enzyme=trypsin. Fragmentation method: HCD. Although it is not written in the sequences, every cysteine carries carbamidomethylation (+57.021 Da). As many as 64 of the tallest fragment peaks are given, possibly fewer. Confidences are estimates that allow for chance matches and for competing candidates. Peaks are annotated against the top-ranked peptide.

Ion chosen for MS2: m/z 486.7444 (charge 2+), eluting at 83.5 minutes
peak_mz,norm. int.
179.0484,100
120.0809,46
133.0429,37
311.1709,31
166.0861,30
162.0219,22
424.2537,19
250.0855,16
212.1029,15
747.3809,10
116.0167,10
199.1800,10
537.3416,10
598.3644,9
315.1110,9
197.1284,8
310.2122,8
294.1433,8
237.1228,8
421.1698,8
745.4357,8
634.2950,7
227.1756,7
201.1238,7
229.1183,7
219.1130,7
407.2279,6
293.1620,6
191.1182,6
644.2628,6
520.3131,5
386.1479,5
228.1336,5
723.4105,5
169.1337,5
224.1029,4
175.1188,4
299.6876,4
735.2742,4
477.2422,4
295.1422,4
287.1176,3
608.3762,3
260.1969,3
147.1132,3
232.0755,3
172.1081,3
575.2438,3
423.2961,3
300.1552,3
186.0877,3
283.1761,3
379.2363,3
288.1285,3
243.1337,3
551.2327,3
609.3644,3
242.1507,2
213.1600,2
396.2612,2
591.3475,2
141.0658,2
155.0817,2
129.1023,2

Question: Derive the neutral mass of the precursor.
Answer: Neutral mass = 2 × (m/z − 1.00728) = 971.474 Da.

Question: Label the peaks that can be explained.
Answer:
mz,ion
179.0484,y1
250.0855,y2
212.1029,b2
311.1709,b3
424.2537,b4
537.3416,b5
608.3762,b6
232.0755,y2-H2O
293.1620,b3-H2O
294.1433,b3-NH3
407.2279,b4-NH3
520.3131,b5-NH3
591.3475,b6-NH3
283.1761,a3
396.2612,a4
300.1552,internal LAD
310.2122,internal PVI
423.2961,internal PVIL
609.3644,internal PVILAD
133.0429,Imm-C(cam)

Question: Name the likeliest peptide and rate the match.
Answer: NPVILADAC (confidence 0.99)